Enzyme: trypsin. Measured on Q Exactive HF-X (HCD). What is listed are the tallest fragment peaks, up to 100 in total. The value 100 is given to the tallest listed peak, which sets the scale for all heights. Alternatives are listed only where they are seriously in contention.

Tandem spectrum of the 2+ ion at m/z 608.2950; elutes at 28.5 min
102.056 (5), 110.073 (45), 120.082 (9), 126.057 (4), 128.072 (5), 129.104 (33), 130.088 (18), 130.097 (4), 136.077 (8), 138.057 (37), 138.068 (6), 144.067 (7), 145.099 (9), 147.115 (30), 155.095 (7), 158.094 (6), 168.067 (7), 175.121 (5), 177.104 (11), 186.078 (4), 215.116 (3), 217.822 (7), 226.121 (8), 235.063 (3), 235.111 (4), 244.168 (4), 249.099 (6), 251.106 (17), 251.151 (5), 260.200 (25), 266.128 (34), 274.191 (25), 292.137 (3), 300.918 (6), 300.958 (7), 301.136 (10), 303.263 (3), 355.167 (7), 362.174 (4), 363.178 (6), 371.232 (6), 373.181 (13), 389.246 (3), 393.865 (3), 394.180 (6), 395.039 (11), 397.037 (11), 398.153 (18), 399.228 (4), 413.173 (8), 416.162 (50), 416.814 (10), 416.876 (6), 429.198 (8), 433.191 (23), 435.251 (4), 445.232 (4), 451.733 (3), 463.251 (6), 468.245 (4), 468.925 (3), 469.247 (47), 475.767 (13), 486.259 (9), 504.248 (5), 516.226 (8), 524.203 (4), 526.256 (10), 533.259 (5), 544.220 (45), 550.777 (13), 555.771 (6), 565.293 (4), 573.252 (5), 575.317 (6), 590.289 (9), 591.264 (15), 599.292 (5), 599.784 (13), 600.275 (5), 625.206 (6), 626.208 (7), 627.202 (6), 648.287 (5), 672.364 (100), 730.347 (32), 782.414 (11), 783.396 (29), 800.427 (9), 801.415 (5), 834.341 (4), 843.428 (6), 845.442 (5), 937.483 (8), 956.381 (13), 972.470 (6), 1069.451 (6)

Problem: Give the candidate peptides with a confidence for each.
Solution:
  DYHQPGEEIK	0.99

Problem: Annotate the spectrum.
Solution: {"147.115": "y1", "260.200": "y2", "389.246": "y3", "575.317": "y5", "672.364": "y6", "800.427": "y7", "937.483": "y8", "469.247": "y8^2", "550.777": "y9^2", "416.162": "b3", "544.220": "b4", "956.381": "b8", "129.104": "y1-H2O", "130.088": "y1-NH3", "371.232": "y3-H2O", "782.414": "y7-H2O", "783.396": "y7-NH3", "398.153": "b3-H2O", "251.106": "a2", "516.226": "a4", "599.292": "p-H2O^2", "599.784": "p-NH3^2", "226.121": "internal-QP", "266.128": "internal-HQ", "413.173": "internal-PGEE", "526.256": "internal-PGEEI", "102.056": "immonium E", "110.073": "immonium H", "136.077": "immonium Y"}

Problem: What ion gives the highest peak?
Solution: That's y6 at m/z 672.364, in other words the last 6 residues (PGEEIK), charge 1+.